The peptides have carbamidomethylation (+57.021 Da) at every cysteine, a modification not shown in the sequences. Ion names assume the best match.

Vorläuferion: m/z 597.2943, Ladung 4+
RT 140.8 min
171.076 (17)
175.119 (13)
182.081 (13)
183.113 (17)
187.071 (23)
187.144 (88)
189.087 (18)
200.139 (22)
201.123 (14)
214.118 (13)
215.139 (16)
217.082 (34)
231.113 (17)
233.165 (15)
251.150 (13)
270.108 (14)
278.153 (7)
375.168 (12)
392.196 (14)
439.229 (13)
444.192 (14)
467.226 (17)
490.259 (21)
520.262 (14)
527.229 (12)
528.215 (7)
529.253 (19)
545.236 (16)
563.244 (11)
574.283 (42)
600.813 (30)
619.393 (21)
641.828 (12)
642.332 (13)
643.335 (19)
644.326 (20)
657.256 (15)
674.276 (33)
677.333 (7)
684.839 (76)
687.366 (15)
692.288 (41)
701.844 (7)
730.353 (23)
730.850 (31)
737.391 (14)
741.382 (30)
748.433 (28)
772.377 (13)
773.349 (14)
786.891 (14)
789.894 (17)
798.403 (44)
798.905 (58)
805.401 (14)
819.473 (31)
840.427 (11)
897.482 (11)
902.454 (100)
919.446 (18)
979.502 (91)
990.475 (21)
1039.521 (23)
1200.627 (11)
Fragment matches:
  278.153 y2 +MK
  392.196 y3 +N
  529.253 y4 +H
  642.332 y5 +L
  805.401 y6 +Y
  902.454 y7 +P
  1039.521 y8 +H
  520.262 y8²⁺
  684.839 y11²⁺ +SEL
  741.382 y12²⁺ +L
  798.403 y13²⁺ +N
  563.244 b5
  692.288 b6 +E
  375.168 y3-NH3
  789.894 y13-NH3²⁺
  444.192 b4-H2O
  545.236 b5-H2O
  674.276 b6-H2O
  773.349 b7-H2O
  467.226 internal SELH
  798.905 y13²⁺ 13C
Peptide call: QFGETEVNLSELHPYLHNMK (99%)
Mods: none; Formula: C106H160N28O33S; Precursor error: +2.4 ppm; Explained intensity: 39%; Protein match: Receptor-type tyrosine-protein phosphatase C (PTPRC, P08575); Position in protein: 914-933; Protein's organism: Homo sapiens; Measured neutral mass: 2385.148 Da; Residues the ladder does not order: Q1-T5, S10-L12, M19-K20

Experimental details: Derived from Homo sapiens. Dissociation method: HCD.